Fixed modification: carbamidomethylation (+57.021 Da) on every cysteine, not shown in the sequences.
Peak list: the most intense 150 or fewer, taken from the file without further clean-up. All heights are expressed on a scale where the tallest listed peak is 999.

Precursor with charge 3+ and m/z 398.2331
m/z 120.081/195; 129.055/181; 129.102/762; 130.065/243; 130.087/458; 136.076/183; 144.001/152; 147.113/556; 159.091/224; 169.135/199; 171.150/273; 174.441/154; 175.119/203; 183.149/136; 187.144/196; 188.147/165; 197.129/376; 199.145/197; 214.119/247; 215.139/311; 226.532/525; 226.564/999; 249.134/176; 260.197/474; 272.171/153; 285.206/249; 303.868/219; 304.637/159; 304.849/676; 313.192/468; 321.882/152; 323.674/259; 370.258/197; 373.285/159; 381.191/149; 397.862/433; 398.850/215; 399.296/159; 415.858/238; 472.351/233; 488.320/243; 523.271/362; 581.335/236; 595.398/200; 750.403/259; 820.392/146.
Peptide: KHWDGPVILK [99%]
Modified residues: none; Calculated monoisotopic mass: 1191.6764 Da; Precursor mass error: +0.9 ppm; Bond coverage: 5 of 9; From protein: FMN hydroxy acid dehydrogenase domain-containing protein (FOMPIDRAFT_1023862, S8E6K3); Precursor neutral mass: 1191.677 Da; Residues the ladder does not order: K1-G5
Peak annotations: 129.102 y1-H2O+; 130.087 y1-NH3+; 147.113 y1+; 159.091 imm. W; 187.144 y3++; 249.134 b2-NH3+; 260.197 y2+; 285.206 y5++; 373.285 y3+; 472.351 y4+

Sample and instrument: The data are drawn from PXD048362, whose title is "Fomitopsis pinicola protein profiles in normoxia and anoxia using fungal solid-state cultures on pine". Species: Fomitopsis pinicola. The peptides come from proteins digested with trypsin. Instrument = Orbitrap Exploris 480.